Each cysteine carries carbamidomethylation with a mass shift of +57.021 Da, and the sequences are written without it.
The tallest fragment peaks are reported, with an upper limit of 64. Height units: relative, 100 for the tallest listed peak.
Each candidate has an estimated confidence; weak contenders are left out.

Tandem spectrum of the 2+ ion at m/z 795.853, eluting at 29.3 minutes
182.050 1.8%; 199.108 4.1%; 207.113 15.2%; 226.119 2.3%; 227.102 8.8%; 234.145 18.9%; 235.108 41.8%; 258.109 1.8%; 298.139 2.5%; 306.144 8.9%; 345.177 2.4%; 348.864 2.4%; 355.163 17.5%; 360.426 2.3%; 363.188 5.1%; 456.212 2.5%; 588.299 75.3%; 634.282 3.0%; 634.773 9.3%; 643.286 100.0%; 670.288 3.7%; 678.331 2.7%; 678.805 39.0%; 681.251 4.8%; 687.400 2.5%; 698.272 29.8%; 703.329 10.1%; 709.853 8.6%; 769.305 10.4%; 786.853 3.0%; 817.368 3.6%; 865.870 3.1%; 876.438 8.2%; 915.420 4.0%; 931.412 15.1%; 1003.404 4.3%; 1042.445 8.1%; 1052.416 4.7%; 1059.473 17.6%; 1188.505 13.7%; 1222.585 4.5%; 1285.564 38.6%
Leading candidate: YAAPEQNNDPQQ(+0.98)SK
Match confidence: 95%
Other contenders: nothing close
Molecular formula: C66H99N19O27 | Theoretical neutral mass: 1589.6958 Da | From protein: WD repeat-containing protein 36 (WDR36, Q8NI36) | Protein's organism: Homo sapiens | Precursor neutral mass: 1589.691 Da | Order taken from the database: Y1-A2, P10-Q11, S13-K14
Annotation:
199.11  PE-CO internal
207.11  a2
226.12  PQ internal
227.10  PE internal
234.15  y2
235.11  b2
258.11  EQ internal
298.14  APE internal
306.14  b3
345.18  y3-H2O
355.16  PEQ internal
363.19  y3
588.30  y5
634.28  y11-H2O++
634.77  y11-NH3++
643.29  y11++
670.29  y12-NH3++
678.81  y12++
698.27  PEQNND internal
703.33  y6
786.85  precursor-H2O++
817.37  y7
931.41  y8
1003.40  b9
1042.45  y9-NH3
1059.47  y9
1188.51  y10
1285.56  y11

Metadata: Organism(s): Homo sapiens. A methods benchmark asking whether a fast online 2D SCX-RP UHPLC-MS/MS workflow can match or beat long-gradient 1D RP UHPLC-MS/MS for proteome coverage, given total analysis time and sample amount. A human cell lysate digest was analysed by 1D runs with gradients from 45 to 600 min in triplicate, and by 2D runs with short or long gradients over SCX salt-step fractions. Conditions of this sample: run type: fraction series; material: cell lysate tryptic digest; method: 2D SCX-RP UHPLC-MS/MS, long gradients; fraction: SCX 10 mM salt step. Protease: trypsin. MS/MS fragmentation: HCD.